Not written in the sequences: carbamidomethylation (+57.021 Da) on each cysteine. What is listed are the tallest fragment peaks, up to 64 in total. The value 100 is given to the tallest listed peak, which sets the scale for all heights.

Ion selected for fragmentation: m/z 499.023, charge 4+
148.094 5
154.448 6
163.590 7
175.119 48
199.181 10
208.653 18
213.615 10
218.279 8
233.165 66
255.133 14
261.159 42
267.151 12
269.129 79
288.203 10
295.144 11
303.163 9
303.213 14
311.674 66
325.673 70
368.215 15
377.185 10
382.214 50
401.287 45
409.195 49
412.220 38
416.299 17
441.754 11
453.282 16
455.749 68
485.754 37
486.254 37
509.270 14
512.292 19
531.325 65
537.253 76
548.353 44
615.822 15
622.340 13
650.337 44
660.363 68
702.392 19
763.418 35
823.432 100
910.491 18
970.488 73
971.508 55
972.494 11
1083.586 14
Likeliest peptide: DRHQILFLFYEDIKR, 99%
Protein match: Sulfotransferase 1C2 (SULT1C2, O00338)
Taxon: Homo sapiens
Order taken from the database: D1-H3
Identified fragments:
- 823.432: y6
- 269.129: b4++
- 537.253: b4
- 970.488: y7
- 325.673: b5++
- 455.749: b7++
- 660.363: y5
- 233.165: internal LF-CO
- 531.325: y4
- 382.214: b6++
- 409.195: b3
- 175.119: y1
- 650.337: b5
- 261.159: internal LF
- 412.220: y6++
- 485.754: y7++
- 486.254: internal EDIK
- 763.418: b6
- 512.292: b8++
- 208.653: y3++
- 910.491: b7
- 416.299: y3
- 615.822: y9++
- 303.213: y2
- 1083.586: y8
- 622.340: a5

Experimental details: The sample under study is from Homo sapiens. Recorded for this sample: run type: fraction series; strain: MHCC97H; material: cells; health: hepatocellular carcinoma; method: Q Exactive, data-dependent LC-MS/MS; fraction: fraction 16. Dissociation method: HCD.